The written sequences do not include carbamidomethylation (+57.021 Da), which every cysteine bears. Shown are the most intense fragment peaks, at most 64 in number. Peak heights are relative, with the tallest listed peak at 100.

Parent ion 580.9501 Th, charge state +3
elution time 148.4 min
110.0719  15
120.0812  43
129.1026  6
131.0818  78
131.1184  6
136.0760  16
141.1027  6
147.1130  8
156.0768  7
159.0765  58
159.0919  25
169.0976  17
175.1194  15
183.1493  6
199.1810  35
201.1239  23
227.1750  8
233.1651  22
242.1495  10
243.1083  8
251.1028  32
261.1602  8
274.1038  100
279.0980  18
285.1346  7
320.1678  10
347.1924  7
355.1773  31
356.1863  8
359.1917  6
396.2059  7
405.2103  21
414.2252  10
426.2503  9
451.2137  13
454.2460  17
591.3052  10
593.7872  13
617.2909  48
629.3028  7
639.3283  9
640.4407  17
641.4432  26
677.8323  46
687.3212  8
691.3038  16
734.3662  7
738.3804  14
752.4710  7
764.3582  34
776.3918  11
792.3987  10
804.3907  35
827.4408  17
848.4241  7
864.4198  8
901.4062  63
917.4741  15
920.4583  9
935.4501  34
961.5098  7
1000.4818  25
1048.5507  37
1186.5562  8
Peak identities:
* 175.1194 = y1 +R
* 405.2103 = y3 +TE
* 617.2909 = y5 +PD
* 764.3582 = y6 +F
* 451.2137 = y7^2 +H
* 1000.4818 = y8 +V
* 1186.5562 = y9 +W
* 593.7872 = y9^2
* 629.3028 = y10^2 +A
* 677.8323 = y11^2 +P
* 734.3662 = y12^2 +L
* 159.0765 = b2 +SA
* 274.1038 = b3 +D
* 131.0818 = a2
* 141.1027 = int PA-28
* 169.0976 = int PA
* 285.1346 = int HF
* 355.1773 = int PAW
* 454.2460 = int PAWV
* 591.3052 = int PAWVH
* 110.0719 = imm. H
* 120.0812 = imm. F
* 159.0919 = imm. W
Proposed sequence: SADLPAWVHFPDTER (confidence 99%)
Modified residues: none
Molecular formula: C79H113N21O24
Bonds covered: 11 of 14
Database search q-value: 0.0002
Specificity: one end was not made by the enzyme

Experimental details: Sample details: organism: Gallus gallus; fraction: high-pH fraction 7. Digest: trypsin. Instrument: Q Exactive; fragmentation: HCD.